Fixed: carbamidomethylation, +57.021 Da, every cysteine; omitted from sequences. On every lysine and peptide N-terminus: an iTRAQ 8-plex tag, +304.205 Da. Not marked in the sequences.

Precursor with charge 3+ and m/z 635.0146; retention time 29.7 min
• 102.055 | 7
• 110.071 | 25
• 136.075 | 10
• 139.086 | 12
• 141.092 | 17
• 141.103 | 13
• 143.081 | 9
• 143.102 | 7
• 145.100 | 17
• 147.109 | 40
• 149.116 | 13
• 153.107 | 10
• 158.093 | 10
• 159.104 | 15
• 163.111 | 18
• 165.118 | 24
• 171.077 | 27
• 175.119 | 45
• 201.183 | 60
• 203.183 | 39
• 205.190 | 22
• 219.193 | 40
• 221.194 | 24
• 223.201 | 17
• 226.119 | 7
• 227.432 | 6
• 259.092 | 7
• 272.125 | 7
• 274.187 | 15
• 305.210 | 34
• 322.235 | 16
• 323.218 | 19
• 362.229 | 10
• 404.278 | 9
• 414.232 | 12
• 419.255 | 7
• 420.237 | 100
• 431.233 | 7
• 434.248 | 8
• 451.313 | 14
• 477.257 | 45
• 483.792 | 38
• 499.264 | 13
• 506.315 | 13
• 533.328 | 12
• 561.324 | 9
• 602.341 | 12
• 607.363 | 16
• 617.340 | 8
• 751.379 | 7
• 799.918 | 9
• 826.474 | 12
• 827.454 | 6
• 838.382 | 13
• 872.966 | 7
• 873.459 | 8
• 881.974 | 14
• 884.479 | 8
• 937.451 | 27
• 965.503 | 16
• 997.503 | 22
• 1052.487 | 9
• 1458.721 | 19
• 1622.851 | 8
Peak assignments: y1+ +R (175.119); y2+ +V (274.187); y6+ (838.382); y7+ +V (937.451); y8+ +D (1052.487); b1+ +N (419.255); b3++ +KD (483.792); b4++ +V (533.328); y1-NH3+ (158.093); Imm-E (102.055); cleaved tag (305.210)
Peptide call: NKDVFQCEVR (prob. 99%)
Molecular formula: C68[13C]14H135N23[15N]2O24S
Monoisotopic mass: 1902.0243 Da
Mass error: -1.2 ppm
Bond coverage: 6 of 9
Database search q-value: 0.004
Measured neutral mass: 1902.022 Da
Stretches of unproven order: F5-E8

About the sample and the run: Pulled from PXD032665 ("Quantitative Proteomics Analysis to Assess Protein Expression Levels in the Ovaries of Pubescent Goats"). Material from Capra hircus was analysed. The sample: strain: Anhui white goat; material: ovary; itraq mix: prepubertal and pubertal ovaries. The protease used was trypsin. What were the spectra measured on? Q Exactive HF.